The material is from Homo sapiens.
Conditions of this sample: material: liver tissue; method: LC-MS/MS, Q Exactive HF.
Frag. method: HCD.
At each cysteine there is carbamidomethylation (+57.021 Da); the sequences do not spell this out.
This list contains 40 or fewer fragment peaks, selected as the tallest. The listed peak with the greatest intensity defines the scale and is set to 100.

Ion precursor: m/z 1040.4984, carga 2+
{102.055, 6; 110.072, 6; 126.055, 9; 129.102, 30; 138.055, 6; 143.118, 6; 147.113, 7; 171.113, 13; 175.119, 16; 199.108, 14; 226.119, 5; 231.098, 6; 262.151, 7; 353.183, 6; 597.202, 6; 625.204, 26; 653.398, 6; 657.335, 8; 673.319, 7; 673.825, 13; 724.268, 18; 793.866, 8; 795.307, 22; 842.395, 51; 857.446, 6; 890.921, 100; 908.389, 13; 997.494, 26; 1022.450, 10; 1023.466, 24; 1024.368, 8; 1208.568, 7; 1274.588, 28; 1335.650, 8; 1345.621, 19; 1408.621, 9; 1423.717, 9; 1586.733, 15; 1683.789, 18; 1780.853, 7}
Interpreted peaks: 102.06 -> imm. E | 171.11 -> a2 | 175.12 -> y1 | 199.11 -> b2 | 226.12 -> internal-QP | 231.10 -> internal-ET | 262.15 -> y2 | 793.87 -> y14^2+ | 842.40 -> y15^2+ | 890.92 -> y16^2+ | 1274.59 -> y11 | 1586.73 -> y14 | 1683.79 -> y15
Sequence: TPTPPPSQPLNETAEEESR
Est. probability: 90%
Close rivals: none
Modifications: none
Elemental formula: C87H138N24O35
Calculated mass: 2078.9756 Da
Precursor error: +3.2 ppm
Bond coverage: 7 of 18
From protein: Echinoderm microtubule-associated protein-like 4 (EML4, Q9HC35)
Residues: 897-915
Precursor neutral mass: 2078.982 Da
Residues the ladder does not order: T1-P2, P6-Q8, P9-E17